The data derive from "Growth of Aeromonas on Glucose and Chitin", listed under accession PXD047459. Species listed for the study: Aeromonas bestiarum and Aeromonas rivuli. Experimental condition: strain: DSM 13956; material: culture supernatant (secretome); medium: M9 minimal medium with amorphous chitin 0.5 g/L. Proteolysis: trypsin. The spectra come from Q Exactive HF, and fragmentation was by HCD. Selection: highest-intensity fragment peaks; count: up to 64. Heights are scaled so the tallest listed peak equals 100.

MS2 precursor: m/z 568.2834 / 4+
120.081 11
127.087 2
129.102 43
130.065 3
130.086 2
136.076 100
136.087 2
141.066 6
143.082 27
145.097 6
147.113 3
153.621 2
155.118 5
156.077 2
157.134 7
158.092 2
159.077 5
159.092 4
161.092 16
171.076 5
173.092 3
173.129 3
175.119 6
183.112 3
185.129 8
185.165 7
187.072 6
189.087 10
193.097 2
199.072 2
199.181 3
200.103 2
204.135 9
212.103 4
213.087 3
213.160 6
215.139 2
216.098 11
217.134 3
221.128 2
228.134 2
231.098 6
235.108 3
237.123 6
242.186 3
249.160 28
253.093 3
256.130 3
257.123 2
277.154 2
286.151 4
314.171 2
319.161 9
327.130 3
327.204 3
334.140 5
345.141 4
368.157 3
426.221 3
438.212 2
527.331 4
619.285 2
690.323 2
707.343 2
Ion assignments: y1+ +K (147.113), y2+ +G (204.135), y3+ +N(+0.98) (319.161), y5+ +YH (619.285), y6+ +A (690.323), b2+ +ST (189.087), y1-H2O+ (129.102), y1-NH3+ (130.086), y4-H2O+ (438.212), b2-H2O+ (171.076), b3-H2O+ (334.140), a2+ (161.092), NTE-H2O internal (327.130), NTE internal (345.141), imm(F) (120.081), imm(Y) (136.076)
Candidates, best first: {"STYINTEIKPFNATAYHN(+0.98)GK": "probable"}
Monoisotopic mass: 2269.1015 Da; Bonds covered: 6 of 19; Precursor neutral mass: 2269.104 Da; Order not shown by the fragments: S1-T2, Y3-T14, Y16-H17